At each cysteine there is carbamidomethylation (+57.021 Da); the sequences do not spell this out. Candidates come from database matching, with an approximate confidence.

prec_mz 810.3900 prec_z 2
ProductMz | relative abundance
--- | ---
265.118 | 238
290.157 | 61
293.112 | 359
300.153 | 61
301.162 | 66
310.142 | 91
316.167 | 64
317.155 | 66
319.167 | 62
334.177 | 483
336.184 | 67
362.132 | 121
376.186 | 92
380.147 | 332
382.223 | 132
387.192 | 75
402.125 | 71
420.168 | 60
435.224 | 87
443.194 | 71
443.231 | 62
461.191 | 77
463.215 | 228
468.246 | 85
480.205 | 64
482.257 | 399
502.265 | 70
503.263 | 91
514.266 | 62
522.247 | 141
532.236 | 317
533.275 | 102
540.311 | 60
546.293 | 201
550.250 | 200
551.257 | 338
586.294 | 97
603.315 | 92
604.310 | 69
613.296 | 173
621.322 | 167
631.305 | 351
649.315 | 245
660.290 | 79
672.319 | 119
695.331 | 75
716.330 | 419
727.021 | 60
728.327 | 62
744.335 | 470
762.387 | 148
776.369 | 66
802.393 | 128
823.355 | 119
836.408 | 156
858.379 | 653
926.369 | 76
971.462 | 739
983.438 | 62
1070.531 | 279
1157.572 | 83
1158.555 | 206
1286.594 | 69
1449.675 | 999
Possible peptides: {"AVYESVLNMMTYAK": "99%"}
Mods: none; Elemental formula: C72H114N16O22S2; Calculated mass: 1618.7735 Da; Intensity explained: 62%; Bond coverage: 9 of 13; Source protein: Xaa-Pro aminopeptidase (Amuc_1106, B2UR47); Order not fixed by the main ion series: A1-V2, T11-K14
Peak labels: y12 (1449.675) | y8 (971.462) | y7 (858.379) | b3 (334.177) | y6 (744.335) | y12-18^2+ (716.330) | y4 (482.257) | int. YE (293.112) | b6-18 (631.305) | b5-18 (532.236) | y9 (1070.531) | b6 (649.315) | int. TY (265.118) | b4 (463.215) | b5 (550.250) | y5 (613.296) | a6 (621.322) | a4 (435.224) | y10 (1157.572) | y11 (1286.594) | b3-18 (316.167)

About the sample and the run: Source species: Akkermansia muciniphila ATCC BAA-835. Sample conditions: strain: ATCC BAA-835; treatment: monoculture; medium: BHI base medium; material: cell pellet; time: 24 h. The digest was prepared with trypsin. Instrument for these spectra: timsTOF Pro.